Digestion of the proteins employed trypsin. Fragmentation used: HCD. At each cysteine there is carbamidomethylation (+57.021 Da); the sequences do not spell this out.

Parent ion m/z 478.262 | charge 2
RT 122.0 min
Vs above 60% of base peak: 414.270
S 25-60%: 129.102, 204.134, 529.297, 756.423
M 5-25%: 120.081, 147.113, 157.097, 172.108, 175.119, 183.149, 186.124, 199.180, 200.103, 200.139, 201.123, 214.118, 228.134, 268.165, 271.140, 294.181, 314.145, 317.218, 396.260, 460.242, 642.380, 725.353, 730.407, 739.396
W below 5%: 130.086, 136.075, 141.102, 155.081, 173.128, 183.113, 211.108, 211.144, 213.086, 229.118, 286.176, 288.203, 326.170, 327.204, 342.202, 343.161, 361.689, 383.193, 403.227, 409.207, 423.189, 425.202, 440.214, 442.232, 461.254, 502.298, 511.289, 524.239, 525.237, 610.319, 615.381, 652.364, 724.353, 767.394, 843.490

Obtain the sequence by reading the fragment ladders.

Taking the precursor at m/z 478.262 with its charge of 2+, we get a neutral mass of 954.509 Da.

From a start of water plus a proton (19.018), the y ions read from the C-terminal end:
y1 147.113: +128.095 = K
y2 204.134: +57.021 = G
y3 317.218: +113.084 = L/I
y4 414.270: +97.052 = P
y5 529.297: +115.027 = D
y6 642.380: +113.083 = L/I
y7 756.423: +114.043 = N
Delta (MH+ - last y): 199.09 = tentatively A + Q, order unknown

The b ladder begins at 1.007 (a proton) and is read from the N-terminus:
b2 200.103: +199.096 = tentatively A + Q, order unknown
b3 314.145: +114.042 = N

Combined: [gap 199.096]NLDPLGK. These steps give only the mass of each gap. Leu and Ile weigh the same, so both are written L.

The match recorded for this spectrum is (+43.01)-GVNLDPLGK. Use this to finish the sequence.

199.096: (+43.01)-GV, 199.096 by calculation
Its calculated mass is 954.513 Da, and the precursor gives 954.509.

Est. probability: 99%
Fragment annotation:
m/z 129.102: y1-H2O
m/z 130.086: y1-NH3
m/z 147.113: y1
m/z 172.108: a2
m/z 183.149: int PL-CO
m/z 186.124: y2-H2O
m/z 200.103: b2
m/z 200.139: int NL-CO
m/z 201.123: int LD-CO
m/z 204.134: y2
m/z 211.144: int PL
m/z 213.086: int DP
m/z 214.118: int VN
m/z 228.134: int NL
m/z 229.118: int LD
m/z 268.165: int PLG
m/z 314.145: b3
m/z 317.218: y3
m/z 326.170: int LDP
m/z 327.204: int VNL
m/z 343.161: int NLD
m/z 383.193: int DPLG
m/z 396.260: y4-H2O
m/z 414.270: y4
m/z 440.214: int NLDP
m/z 442.232: int VNLD
m/z 511.289: y5-H2O
m/z 529.297: y5
m/z 642.380: y6
m/z 739.396: y7-NH3
m/z 756.423: y7